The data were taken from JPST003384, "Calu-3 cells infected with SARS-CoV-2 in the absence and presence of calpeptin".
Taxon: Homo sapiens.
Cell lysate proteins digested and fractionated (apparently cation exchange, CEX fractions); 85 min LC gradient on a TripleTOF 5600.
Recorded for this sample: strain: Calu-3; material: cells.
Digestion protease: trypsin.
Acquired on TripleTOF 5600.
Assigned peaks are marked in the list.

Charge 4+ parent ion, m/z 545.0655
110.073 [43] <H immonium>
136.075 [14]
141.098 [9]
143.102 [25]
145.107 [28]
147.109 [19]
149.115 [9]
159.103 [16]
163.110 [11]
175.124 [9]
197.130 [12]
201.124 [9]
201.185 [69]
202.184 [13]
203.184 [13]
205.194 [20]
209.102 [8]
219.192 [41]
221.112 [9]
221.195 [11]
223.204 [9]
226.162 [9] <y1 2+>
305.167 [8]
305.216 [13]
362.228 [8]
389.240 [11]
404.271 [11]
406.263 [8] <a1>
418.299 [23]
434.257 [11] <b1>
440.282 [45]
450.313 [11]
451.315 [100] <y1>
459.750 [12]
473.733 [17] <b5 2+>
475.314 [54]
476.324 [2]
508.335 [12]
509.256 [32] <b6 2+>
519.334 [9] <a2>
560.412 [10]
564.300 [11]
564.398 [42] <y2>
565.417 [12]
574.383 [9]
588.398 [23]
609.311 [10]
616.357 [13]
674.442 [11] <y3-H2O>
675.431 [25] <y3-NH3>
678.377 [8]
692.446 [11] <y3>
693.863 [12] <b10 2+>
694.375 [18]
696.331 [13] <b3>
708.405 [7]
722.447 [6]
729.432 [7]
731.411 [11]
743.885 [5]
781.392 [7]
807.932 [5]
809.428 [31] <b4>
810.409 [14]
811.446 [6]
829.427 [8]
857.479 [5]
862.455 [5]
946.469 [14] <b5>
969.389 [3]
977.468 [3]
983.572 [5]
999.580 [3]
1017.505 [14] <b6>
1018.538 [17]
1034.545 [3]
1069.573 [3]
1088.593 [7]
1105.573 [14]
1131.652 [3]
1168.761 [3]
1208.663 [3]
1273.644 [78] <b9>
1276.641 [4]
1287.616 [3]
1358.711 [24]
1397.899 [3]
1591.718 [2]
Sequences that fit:
- (+304.21)-ELC(+45.99)LHAAQGLVQLK(+304.21), secure, 99%
Modified residues: an iTRAQ 8-plex tag on the N-terminus, methylthio (MMTS) blocking on C3 and an iTRAQ 8-plex tag on K14
Formula: C82[13C]14H165N25[15N]2O25S2
Theoretical neutral mass: 2176.2322 Da
Error: +0.3 ppm
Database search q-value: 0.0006
Protein: Polypeptide N-acetylgalactosaminyltransferase 3 (GALNT3, Q14435)
Neutral mass: 2176.233 Da